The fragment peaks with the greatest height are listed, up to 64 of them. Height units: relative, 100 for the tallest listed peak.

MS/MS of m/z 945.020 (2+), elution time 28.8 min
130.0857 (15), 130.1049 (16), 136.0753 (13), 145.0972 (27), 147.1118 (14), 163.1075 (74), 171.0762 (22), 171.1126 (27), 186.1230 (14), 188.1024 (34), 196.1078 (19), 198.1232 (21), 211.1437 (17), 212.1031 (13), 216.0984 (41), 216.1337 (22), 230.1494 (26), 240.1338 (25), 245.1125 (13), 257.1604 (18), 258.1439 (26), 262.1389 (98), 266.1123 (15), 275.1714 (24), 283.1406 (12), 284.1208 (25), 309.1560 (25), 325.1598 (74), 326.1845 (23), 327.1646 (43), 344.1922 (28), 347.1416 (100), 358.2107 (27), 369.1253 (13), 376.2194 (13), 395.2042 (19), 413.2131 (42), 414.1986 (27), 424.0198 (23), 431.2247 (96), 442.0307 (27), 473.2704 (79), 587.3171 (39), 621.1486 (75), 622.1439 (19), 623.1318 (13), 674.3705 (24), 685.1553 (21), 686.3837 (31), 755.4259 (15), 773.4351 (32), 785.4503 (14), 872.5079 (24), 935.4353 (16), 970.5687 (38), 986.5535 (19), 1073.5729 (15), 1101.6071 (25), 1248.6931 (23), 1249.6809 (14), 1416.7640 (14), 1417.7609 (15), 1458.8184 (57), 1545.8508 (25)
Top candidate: NTKSPLFMGKVVNPTQK (prob. 0.99)
Chemical formula: C84H141N23O24S; Backbone bonds with an ion: 13 of 16; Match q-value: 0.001; Species: Homo sapiens; Neutral mass: 1888.025 Da; Residues whose order the peaks leave open: N1-T2, P5-L6, G9-K10
Matched peaks: 130.0857 [y1-17], 147.1118 [y1], 186.1230 [int(GK)], 188.1024 [a2], 198.1232 [int(KS-18)], 211.1437 [int(PL)], 212.1031 [int(NP)], 216.0984 [b2], 216.1337 [int(KS)], 230.1494 [int(TK)], 257.1604 [y2-18], 258.1439 [y2-17], 275.1714 [y2], 326.1845 [b3-18], 327.1646 [b3-17], 344.1922 [b3], 358.2107 [y3-18], 376.2194 [y3], 413.2131 [b4-18], 414.1986 [b4-17], 431.2247 [b4], 473.2704 [y4], 587.3171 [y5], 674.3705 [int(PLFMGK)], 686.3837 [y6], 773.4351 [y14^2], 785.4503 [y7], 970.5687 [y9], 1101.6071 [y10], 1248.6931 [y11], 1416.7640 [b13], 1417.7609 [b13 M+1], 1458.8184 [y13], 1545.8508 [y14]

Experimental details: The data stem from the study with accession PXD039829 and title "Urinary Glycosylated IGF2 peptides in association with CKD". Source species: Homo sapiens. Experimental condition: material: urine; method: CE-MS/MS, Orbitrap Velos, positive mode, HCD. Proteolytic digestion was not part of the sample preparation.